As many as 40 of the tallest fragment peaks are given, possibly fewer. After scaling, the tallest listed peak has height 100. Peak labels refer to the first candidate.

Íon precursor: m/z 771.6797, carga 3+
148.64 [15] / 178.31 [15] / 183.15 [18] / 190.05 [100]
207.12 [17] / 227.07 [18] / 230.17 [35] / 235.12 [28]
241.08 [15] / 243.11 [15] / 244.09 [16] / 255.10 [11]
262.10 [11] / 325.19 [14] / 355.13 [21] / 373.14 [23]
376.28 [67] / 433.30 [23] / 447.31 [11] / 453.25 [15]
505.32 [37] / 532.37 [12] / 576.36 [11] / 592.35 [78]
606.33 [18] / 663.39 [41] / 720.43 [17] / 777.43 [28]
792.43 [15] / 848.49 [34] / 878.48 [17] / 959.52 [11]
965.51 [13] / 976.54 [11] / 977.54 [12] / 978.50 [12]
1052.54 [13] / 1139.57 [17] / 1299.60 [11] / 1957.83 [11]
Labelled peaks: {"376.28": "y1", "505.32": "y2", "592.35": "y3", "663.39": "y4", "777.43": "y5", "878.48": "y6", "965.51": "y7", "1052.54": "y8", "1139.57": "y9", "1299.60": "y10", "190.05": "b1", "255.10": "b2-CH4SO", "243.11": "NQ internal", "244.09": "DQ internal", "262.10": "SSS internal", "325.19": "PIN internal", "355.13": "EDQ-H2O internal", "373.14": "EDQ internal", "453.25": "QPIN internal", "230.17": "whole tag"}
Top hit: [Acetyl]-M[Oxidation]EDQPINQC[Carbamidomethyl]SSSTNASEK[TMT6plex]
Match confidence: 0.99
PTMs: acetylation on the N-terminus, oxidation on M1, carbamidomethylation on C9 and a TMT 6/10/11-plex tag on K18
Elemental formula: C88[13C]4H150N25[15N]O39S2
Precursor mass error: +3.2 ppm
Intensity explained: 64%
Backbone bonds with an ion: 11 of 17
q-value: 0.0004
Precursor neutral mass: 2312.017 Da

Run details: Organism(s): Arabidopsis thaliana. Sample details: strain: Col-4; material: seedlings; genotype: wild type; medium: half-strength Murashige and Skoog, 1% sucrose, agar; fraction: 5. Proteolysis was carried out with trypsin. The peptide ions were fragmented by HCD; the mass spectrometer was Orbitrap Fusion Lumos.